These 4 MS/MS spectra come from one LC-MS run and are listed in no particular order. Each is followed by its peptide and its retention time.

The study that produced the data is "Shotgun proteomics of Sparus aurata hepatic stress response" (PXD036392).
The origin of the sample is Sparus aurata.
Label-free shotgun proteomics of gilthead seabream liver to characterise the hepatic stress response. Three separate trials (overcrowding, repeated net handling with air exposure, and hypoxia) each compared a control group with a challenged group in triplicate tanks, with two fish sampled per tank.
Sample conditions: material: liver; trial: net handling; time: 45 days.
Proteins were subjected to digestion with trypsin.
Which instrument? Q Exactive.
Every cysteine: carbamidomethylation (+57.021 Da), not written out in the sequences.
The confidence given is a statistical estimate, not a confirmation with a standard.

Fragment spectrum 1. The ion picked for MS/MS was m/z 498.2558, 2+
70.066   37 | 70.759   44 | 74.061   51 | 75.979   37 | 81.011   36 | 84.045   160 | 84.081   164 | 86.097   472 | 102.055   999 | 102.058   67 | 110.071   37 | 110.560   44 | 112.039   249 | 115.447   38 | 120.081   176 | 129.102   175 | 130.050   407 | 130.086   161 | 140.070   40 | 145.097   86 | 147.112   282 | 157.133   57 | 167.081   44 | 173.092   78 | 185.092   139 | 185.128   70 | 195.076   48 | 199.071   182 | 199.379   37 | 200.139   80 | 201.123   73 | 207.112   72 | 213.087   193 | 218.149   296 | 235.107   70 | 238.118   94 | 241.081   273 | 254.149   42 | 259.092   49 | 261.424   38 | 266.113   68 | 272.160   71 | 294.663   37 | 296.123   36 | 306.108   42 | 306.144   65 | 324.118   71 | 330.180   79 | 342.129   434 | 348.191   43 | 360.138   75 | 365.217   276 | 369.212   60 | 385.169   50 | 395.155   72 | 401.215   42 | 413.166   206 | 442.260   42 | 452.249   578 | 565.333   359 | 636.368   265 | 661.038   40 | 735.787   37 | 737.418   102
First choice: [+42.0106]-SETAISFAK
P(correct): 99%
Marked peaks:
imm. T: 74.061
imm. E-H2O: 84.045
imm. K-NH3: 84.081
imm. L/I: 86.097
a1: 102.055
imm. F: 120.081
y1-H2O: 129.102
b1: 130.050
y1-NH3: 130.086
int(TA-CO): 145.097
y1: 147.112
int(AI-CO): 157.133
int(TA): 173.092
int(AI): 185.128
y2-H2O: 200.139
y2-NH3: 201.123
int(SF-CO): 207.112
y2: 218.149
int(SF): 235.107
b2-H2O: 241.081
int(AIS-H2O): 254.149
b2: 259.092
int(AIS): 272.160
int(SFA): 306.144
b3-H2O: 342.129
y3-NH3: 348.191
b3: 360.138
y3: 365.217
y7^2+: 369.212
b4-H2O: 413.166
y4: 452.249
y5: 565.333
y6: 636.368
y7: 737.418
Recorded at 78.8 min

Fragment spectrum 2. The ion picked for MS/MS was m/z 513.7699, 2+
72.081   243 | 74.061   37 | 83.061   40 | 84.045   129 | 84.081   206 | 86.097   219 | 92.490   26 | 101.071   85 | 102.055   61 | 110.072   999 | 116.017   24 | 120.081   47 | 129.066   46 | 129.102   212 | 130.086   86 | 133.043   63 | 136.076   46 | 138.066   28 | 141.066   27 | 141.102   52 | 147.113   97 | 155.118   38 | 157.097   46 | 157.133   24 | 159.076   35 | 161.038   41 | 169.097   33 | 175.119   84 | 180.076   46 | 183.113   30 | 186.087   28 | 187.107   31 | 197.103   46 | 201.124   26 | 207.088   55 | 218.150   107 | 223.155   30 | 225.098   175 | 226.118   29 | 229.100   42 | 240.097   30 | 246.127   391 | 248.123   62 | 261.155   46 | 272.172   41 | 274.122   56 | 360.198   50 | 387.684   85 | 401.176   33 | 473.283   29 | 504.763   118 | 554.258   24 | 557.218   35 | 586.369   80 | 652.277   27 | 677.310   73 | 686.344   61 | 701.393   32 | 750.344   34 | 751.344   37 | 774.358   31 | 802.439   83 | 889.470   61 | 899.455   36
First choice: HSTDLIGQR
P(correct): 99%
Marked peaks:
imm. T: 74.061
imm. Q-NH3: 84.045
imm. L/I: 86.097
imm. Q: 101.071
imm. H: 110.072
y1: 175.119
a2: 197.103
b2-H2O: 207.088
b2: 225.098
y3: 360.198
y4: 473.283
prec-H2O^2+: 504.763
b5: 554.258
y5: 586.369
y6: 701.393
y7: 802.439
y8: 889.470
Recorded at 21.3 min

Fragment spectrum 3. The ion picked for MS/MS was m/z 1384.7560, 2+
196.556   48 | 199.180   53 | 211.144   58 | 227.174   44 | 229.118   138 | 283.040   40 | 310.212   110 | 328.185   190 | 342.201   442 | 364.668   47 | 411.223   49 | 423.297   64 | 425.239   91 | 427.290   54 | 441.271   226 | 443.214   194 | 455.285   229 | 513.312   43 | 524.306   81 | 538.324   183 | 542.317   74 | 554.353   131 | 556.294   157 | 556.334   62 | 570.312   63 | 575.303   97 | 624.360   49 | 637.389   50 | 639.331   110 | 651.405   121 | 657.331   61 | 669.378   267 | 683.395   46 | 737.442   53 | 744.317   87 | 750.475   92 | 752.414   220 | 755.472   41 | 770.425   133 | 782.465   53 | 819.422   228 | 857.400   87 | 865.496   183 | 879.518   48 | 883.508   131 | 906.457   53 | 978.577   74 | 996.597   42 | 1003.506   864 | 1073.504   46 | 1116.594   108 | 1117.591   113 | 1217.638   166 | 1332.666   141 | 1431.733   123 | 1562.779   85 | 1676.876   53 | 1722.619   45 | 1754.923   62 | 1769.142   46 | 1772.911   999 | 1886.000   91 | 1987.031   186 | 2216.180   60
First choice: LIDLVDITLPLMVDTLPSPFGEEIK
P(correct): 99%
Marked peaks:
a2: 199.180
int(LP): 211.144
b2: 227.174
int(ID): 229.118
int(DLV): 328.185
b3: 342.201
a4: 427.290
int(IDLV): 441.271
int(DLVD): 443.214
b4: 455.285
b5: 554.353
y5: 575.303
int(PLMVDT): 657.331
b6: 669.378
b7: 782.465
y7: 819.422
b8-H2O: 865.496
b8: 883.508
y8: 906.457
b9-H2O: 978.577
b9: 996.597
y9: 1003.506
y10: 1116.594
y10 13C: 1117.591
y11: 1217.638
y12: 1332.666
y13: 1431.733
y14: 1562.779
y16: 1772.911
y17: 1886.000
y18: 1987.031
Recorded at 154.4 min

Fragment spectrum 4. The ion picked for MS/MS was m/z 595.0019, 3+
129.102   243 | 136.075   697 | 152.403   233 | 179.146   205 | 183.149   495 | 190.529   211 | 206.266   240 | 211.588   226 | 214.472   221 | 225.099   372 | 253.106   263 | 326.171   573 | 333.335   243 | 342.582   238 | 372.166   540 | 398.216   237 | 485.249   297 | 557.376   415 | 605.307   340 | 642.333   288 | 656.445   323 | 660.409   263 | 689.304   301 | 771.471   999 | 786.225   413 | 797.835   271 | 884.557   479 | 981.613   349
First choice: SHFLPGYPLDVVALVR
P(correct): 99%
Marked peaks:
imm. Y: 136.075
b2: 225.099
int(PLD): 326.171
b3: 372.166
int(HFL): 398.216
b4: 485.249
y5: 557.376
y6: 656.445
y7: 771.471
y8: 884.557
y9: 981.613
Recorded at 138.6 min